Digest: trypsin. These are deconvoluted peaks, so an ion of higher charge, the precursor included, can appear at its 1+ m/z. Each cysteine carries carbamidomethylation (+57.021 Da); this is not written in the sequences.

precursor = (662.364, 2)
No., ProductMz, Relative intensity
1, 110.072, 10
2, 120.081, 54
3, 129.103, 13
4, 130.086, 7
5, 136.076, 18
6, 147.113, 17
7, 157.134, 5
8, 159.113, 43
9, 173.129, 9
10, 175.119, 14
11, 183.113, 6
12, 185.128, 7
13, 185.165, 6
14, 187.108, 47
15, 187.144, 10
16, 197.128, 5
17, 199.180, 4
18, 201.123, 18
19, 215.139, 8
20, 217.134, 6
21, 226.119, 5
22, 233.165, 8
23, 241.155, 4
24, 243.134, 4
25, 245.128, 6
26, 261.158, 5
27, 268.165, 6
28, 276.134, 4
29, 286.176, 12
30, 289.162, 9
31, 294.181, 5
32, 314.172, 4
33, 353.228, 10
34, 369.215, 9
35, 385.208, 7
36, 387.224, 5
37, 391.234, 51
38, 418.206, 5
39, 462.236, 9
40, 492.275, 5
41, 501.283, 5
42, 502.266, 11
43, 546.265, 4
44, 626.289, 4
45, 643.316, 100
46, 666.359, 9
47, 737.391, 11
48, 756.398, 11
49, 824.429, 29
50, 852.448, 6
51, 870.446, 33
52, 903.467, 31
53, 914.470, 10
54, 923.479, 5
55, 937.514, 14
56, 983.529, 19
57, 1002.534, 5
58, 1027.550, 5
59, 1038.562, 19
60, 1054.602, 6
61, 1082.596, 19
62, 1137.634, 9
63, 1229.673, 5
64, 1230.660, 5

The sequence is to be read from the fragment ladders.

With a charge of 2+, the precursor at m/z 662.364 amounts to 1322.713 Da as a neutral molecule.

y series (read from the C-terminus; start 19.018, water plus a proton):
y1 147.113: +128.095 = K
y2 294.181: +147.068 = F
y3 391.234: +97.053 = P
y5 666.359: +275.125 = possibly F + Q, or K + M(+15.99) (order not shown)
y6 737.391: +71.032 = A
y7 824.429: +87.038 = S
y8 937.514: +113.085 = L/I
y9 1038.562: +101.048 = T
y10 1137.634: +99.072 = V
Last y ion to MH+: 186.09 = possibly W, or S + V (order not shown)

Beginning at a proton (1.007), read the b ions from the N-terminus:
b2 187.108: +186.101 = possibly S + V (order not shown)
b3 286.176: +99.068 = V
b4 387.224: +101.048 = T

Combined: <gap 186.101>VTLSA<gap 275.125>PFK. These steps give only the mass of each gap. I and L are not distinguished.

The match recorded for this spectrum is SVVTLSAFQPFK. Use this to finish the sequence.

SV accounts for the 186.101 gap (calc. 186.100).
FQ accounts for the 275.125 gap (calc. 275.127).
Peptide mass: 1322.723 Da (calculated).

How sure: fairly high, 90%
Ions assigned:
mz,ion
147.113,y1 +K
294.181,y2 +F
391.234,y3 +P
666.359,y5 +FQ
737.391,y6 +A
824.429,y7 +S
937.514,y8 +L
1038.562,y9 +T
1137.634,y10 +V
187.108,b2 +SV
286.176,b3 +V
387.224,b4 +T
129.103,y1-H2O
130.086,y1-NH3
501.283,y4-H2O
502.266,y4-NH3
268.165,b3-H2O
369.215,b4-H2O
159.113,a2
173.129,VT-CO internal
183.113,VT-H2O internal
187.144,TL-CO internal
197.128,TL-H2O internal
201.123,VT internal
215.139,TL internal
217.134,PF-CO internal
226.119,QP internal
245.128,PF internal
276.134,FQ internal
120.081,F immonium